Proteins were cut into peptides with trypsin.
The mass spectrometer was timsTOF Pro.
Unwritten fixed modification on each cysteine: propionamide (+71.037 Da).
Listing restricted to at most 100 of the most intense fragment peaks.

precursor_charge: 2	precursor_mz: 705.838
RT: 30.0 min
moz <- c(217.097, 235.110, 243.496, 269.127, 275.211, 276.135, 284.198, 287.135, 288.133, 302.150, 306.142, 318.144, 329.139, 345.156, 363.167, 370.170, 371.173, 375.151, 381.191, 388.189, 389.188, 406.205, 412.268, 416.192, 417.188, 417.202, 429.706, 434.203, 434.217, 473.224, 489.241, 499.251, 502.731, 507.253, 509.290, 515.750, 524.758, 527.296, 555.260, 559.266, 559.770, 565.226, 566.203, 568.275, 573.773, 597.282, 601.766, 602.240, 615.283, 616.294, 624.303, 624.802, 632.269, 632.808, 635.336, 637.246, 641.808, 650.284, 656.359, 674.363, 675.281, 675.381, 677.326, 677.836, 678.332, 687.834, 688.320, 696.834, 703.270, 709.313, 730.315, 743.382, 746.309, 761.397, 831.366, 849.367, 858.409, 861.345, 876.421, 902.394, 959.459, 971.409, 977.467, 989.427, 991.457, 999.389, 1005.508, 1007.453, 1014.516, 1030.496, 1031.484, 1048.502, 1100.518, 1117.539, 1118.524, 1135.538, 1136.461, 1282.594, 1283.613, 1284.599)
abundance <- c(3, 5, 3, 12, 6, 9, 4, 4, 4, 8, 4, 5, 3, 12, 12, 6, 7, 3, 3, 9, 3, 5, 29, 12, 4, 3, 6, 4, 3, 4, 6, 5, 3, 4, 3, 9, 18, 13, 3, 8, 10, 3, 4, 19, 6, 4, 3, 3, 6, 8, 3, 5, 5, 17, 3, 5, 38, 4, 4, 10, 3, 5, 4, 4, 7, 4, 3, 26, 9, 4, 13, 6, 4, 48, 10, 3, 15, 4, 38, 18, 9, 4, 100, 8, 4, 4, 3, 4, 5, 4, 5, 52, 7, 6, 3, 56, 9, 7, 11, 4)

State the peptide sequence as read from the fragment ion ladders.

The precursor sits at m/z 705.838 with charge 2+, so the neutral mass is 1409.661 Da.

Start at 19.018 (water plus a proton) and follow the y series from the C-terminus:
y2 275.211: +256.193 = a mass that would fit K + K
y3 412.268: +137.057 = H
y4 527.296: +115.028 = D
y5 674.363: +147.067 = F
y6 761.397: +87.034 = S
y7 876.421: +115.024 = D
y8 977.467: +101.046 = T
y9 1048.502: +71.035 = A
y10 1135.538: +87.036 = S
y11 1282.594: +147.056 = F
What remains between the final y ion and the whole peptide (MH+)? 128.07 = a gap that may be Q, or A + G (this step gives no order)

With a proton (1.007) as the starting point, the b ladder from the N-terminus reads:
b? 276.135: +275.128 = a gap that may be F + Q, or K + M(+15.99) (this step gives no order)
b? 363.167: +87.032 = S
b? 434.203: +71.036 = A
b? 650.284: +216.081 = a gap that may be D + T, or E + S (this step gives no order)
b? 1136.461: +486.177 = a stretch of undetermined residues
From the last b ion up to MH+ less water: 256.20 = a mass that would fit K + K

What the steps support is [gap 128.07]FSATDSFDH[gap 256.193]; they leave the rest open.

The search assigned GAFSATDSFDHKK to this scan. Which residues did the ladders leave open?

128.07 = GA (calculated 128.059)
256.193 = KK (calculated 256.190)
Total: 1409.658 Da calculated, 1409.661 Da from the precursor.

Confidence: near certain, 99%
Fragment annotation:
217.097  int. FS-H2O
235.110  int. FS
275.211  y2
276.135  b3
345.156  b4-H2O
363.167  b4
375.151  int. SATD
381.191  int. DHK
412.268  y3
416.192  b5-H2O
429.706  y7-H2O++
434.203  b5
489.241  y8++
509.290  y4-H2O
515.750  y9-H2O++
524.758  y9++
527.296  y4
559.266  y10-H2O++
559.770  y10-H2O++ iso1
568.275  y10++
632.269  b7-H2O
632.808  y11-H2O++
641.808  y11++
650.284  b7
656.359  y5-H2O
674.363  y5
677.326  y12++
696.834  prec-H2O++
743.382  y6-H2O
761.397  y6
858.409  y7-H2O
876.421  y7
959.459  y8-H2O
977.467  y8
1030.496  y9-H2O
1031.484  y9-NH3
1048.502  y9
1117.539  y10-H2O
1118.524  y10-NH3
1135.538  y10
1136.461  b11
1282.594  y11